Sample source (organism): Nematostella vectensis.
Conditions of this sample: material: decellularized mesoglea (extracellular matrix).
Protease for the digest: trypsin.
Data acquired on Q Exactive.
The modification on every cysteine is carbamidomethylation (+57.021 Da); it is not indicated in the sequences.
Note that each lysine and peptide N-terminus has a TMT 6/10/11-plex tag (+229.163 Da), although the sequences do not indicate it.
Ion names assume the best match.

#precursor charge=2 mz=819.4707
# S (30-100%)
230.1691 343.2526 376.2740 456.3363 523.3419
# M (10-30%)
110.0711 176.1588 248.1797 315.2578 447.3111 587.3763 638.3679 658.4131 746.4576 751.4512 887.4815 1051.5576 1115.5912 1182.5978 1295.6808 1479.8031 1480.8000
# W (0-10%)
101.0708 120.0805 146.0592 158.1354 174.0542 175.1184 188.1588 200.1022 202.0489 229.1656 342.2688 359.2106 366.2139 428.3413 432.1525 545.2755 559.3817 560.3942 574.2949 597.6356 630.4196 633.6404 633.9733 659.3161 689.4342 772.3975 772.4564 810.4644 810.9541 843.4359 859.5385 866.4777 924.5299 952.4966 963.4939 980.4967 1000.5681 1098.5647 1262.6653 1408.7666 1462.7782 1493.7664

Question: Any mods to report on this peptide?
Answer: No, none.

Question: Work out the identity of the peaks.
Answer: imm(F) at 120.0805, intact tag at 230.1691, a1 at 315.2578, b1 at 343.2526, y1 at 376.2740, a2 at 428.3413, MAND internal at 432.1525, b2 at 456.3363, y2 at 523.3419, a3 at 559.3817, b3 at 587.3763, a4 at 630.4196, y3 at 638.3679, b4 at 658.4131, y4 at 751.4512, b5 at 772.4564, precursor-H2O^2 at 810.4644, precursor-NH3^2 at 810.9541, y5 at 866.4777, b6 at 887.4815, y6-NH3 at 963.4939, b7 at 1000.5681, y7 at 1051.5576, b8-NH3 at 1098.5647, b8 at 1115.5912, y8 at 1182.5978, b9 at 1262.6653, y9 at 1295.6808

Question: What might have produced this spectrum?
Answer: ILMANDIDFK
Estimated confidence: 0.99

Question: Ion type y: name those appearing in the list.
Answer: y1, y2, y3, y4, y5, y7, y8 and y9.

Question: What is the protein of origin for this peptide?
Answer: Tight junction protein ZO-1 (NEMVEDRAFT_v1g242549, A7S398), residues 77 to 86.